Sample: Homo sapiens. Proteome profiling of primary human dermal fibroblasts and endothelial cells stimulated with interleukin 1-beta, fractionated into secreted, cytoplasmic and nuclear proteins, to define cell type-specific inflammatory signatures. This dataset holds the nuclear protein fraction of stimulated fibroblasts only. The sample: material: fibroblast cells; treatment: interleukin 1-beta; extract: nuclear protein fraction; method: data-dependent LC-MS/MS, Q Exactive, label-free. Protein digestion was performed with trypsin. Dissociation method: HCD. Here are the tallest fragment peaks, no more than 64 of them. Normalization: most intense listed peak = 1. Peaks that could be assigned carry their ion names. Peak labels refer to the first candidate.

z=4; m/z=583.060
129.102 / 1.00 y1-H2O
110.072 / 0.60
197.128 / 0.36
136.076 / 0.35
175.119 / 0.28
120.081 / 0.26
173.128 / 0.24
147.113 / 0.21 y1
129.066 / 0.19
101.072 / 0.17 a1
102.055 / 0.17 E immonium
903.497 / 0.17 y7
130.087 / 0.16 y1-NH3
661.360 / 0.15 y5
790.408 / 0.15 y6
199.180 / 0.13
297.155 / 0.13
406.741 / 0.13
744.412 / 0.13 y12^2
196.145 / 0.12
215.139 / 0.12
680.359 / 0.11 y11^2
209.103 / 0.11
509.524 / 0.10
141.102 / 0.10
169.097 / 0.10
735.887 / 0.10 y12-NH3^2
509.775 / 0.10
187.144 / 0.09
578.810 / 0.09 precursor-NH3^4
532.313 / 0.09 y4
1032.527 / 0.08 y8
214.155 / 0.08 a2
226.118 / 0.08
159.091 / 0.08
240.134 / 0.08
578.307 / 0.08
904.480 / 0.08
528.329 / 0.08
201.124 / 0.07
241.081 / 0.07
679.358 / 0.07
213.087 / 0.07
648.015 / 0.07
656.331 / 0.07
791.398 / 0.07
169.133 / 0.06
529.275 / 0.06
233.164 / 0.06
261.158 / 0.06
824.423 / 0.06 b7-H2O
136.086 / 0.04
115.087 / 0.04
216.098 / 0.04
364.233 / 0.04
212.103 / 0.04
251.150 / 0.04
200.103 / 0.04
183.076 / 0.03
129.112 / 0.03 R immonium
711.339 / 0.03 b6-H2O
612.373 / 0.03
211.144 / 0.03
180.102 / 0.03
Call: QIEEQTIKAQKELEEQTRK [90%]
PTMs: none
Formula: C98H169N29O36
Source protein: Radixin (RDX, P35241)
Location: 353-371
Order not shown by the fragments: Q1-I7, A9-K11, Q16-R18